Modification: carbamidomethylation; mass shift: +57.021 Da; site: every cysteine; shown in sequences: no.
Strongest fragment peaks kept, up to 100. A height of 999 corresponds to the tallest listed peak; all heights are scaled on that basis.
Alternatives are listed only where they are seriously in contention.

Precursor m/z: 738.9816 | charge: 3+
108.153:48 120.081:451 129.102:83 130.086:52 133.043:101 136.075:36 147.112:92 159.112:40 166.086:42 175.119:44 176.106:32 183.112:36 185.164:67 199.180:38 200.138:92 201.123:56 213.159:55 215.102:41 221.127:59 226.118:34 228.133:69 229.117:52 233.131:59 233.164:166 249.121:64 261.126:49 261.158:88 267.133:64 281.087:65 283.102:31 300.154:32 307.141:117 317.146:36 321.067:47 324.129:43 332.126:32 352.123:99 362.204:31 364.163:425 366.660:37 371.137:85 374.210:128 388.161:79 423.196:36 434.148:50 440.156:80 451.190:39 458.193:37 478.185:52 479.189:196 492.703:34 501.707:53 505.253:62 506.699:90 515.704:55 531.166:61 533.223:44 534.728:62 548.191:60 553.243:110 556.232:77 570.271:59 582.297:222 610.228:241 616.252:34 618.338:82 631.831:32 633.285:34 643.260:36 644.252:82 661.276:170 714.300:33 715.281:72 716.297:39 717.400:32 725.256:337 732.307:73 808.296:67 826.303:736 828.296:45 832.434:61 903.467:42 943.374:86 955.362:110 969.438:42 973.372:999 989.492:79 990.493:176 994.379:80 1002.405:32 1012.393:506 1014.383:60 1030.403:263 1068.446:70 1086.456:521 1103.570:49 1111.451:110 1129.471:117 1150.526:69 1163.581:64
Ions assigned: 120.08: imm. F; 129.10: y1-H2O; 130.09: y1-NH3; 133.04: imm. C(cam); 147.11: y1; 183.11: a2; 185.16: int(VL-CO); 213.16: int(VL); 221.13: int(FT-CO); 233.16: int(LF-CO); 249.12: int(FT); 261.16: int(LF); 307.14: y2; 321.07: int(CC); 362.20: int(LFT); 364.16: y3; 371.14: b3; 434.15: int(CCI); 478.19: y8-H2O++; 479.19: y4; 531.17: b4; 534.73: y9-H2O++; 610.23: y5; 616.25: a5; 644.25: b5; 715.28: b6; 725.26: y6; 808.30: y7-H2O; 826.30: y7; 943.37: b9; 955.36: y8-H2O; 973.37: y8; 1002.41: a10; 1012.39: b10-H2O; 1030.40: b10; 1068.45: y9-H2O; 1086.46: y9; 1111.45: b11-H2O; 1129.47: b11
Suggested sequence: (-17.03)-QVCCIANGGSVLFTDMDGCK
Match confidence: 0.99
Chemical formula: C90H143N25O32S4 | Precursor error: +0.7 ppm | Matched intensity: 65% | Bonds covered: 15 of 19 | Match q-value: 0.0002 | Observed mass: 2213.923 Da | Order not fixed by the main ion series: Q1-C3, N7-G9

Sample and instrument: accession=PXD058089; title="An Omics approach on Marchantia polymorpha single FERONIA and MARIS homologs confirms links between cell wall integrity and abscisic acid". Derived from Marchantia polymorpha. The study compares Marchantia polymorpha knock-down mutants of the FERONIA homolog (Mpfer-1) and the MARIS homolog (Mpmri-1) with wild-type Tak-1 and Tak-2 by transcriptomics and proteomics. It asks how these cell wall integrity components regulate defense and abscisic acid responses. Sample conditions: run type: fraction series; material: thallus with rhizoids; pooled conditions: Tak-1, Tak-2, Mpfer-1, Mpmri-1; extract: strong cation exchange fractionation; fraction: SCX fraction 5. Enzyme used for proteolysis: trypsin. Mass spectrometer Q Exactive Plus, fragmentation HCD.